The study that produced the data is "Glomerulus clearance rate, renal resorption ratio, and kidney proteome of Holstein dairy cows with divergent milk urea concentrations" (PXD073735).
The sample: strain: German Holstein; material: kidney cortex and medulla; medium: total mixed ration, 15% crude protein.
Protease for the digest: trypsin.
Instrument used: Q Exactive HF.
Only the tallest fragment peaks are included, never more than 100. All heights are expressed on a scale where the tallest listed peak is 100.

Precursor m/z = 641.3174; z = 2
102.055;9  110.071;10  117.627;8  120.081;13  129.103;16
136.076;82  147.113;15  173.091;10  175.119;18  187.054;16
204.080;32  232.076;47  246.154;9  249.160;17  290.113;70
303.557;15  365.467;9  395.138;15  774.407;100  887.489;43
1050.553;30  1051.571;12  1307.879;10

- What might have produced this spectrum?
  GC(pam)YIGQELTAR [very high, 99%]

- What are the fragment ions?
  y7	774.41
imm. Y	136.08
b2	232.08
y8	887.49
a2	204.08
y9	1050.55
y1	175.12
b3	395.14
internal-TA	173.09
y2	246.15
imm. E	102.06

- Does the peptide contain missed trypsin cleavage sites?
  No.

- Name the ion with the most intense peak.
  m/z 774.407: y7, the last 7 residues (GQELTAR), charge 1+.